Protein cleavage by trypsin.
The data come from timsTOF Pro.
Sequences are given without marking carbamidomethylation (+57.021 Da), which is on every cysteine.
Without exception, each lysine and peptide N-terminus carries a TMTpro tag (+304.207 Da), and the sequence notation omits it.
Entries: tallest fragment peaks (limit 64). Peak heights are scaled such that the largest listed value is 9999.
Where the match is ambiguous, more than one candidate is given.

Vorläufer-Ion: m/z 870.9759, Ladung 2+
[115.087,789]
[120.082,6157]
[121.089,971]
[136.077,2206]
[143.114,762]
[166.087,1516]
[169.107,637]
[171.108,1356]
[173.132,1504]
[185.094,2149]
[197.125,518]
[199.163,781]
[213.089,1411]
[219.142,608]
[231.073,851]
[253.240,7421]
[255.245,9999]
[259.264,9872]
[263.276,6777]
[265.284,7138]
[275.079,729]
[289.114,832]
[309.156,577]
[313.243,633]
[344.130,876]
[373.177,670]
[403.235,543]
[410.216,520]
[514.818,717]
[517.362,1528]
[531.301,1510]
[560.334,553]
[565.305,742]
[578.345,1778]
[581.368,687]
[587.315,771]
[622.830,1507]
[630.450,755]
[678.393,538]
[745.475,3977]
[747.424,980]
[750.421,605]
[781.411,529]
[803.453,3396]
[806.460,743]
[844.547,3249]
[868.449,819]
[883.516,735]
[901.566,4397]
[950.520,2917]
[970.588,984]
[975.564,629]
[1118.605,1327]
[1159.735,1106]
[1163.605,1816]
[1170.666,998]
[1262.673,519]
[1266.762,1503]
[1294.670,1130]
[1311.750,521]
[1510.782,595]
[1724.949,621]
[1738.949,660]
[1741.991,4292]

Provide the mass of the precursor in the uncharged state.
Neutral mass: 1739.937 Da; formula: (m/z − 1.00728) × 2.

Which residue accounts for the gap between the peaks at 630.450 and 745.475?
The step is 115.025; aspartate (D) has residue mass 115.027 and matches it.

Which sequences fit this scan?
IVLDVGCGSGILSF
ID confidence: 0.99

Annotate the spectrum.
166.087,y1 +F
517.362,b2 +IV
630.450,b3 +L
745.475,b4 +D
844.547,b5 +V
901.566,b6 +G
1118.605,b8 +CG
1262.673,b10 +SG
120.082,immonium F